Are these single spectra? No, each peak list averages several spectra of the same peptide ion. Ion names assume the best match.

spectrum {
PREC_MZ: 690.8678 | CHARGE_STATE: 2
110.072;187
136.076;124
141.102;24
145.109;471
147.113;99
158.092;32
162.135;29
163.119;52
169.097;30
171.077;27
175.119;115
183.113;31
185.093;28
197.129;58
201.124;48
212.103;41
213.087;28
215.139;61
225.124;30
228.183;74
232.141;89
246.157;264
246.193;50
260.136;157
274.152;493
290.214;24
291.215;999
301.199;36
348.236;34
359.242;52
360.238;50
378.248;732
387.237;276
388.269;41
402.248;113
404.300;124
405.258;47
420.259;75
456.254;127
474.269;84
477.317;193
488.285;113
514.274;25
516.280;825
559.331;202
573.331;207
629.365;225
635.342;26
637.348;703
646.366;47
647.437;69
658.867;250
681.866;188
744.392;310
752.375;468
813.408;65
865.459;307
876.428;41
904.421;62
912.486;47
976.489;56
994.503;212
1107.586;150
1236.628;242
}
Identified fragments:
145.109: intact tag
246.157: a1
274.152: b1
291.215: y1
359.242: a2
360.238: y2-H2O
378.248: y2
387.237: b2
477.317: y3
488.285: a3
516.280: b3
629.365: b4
637.348: y4
681.866: precursor-H2O 2+
744.392: b5
752.375: y5
865.459: y6
876.428: a6
904.421: b6
976.489: y7-H2O
994.503: y7
1107.586: y8
Best hit: [iTRAQ4plex]-EIEIDC[Carbamidomethyl]VSK[iTRAQ4plex] (99%)
Modifications: an iTRAQ 4-plex tag on the N-terminus, carbamidomethylation on C6 and an iTRAQ 4-plex tag on K9; Chemical formula: C53[13C]6H101N13[15N]2O20S; Monoisotopic mass: 1379.7210 Da; Share of listed intensity explained: 69%

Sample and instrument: Species sampled: Plasmodium falciparum. Fragmentation | HCD.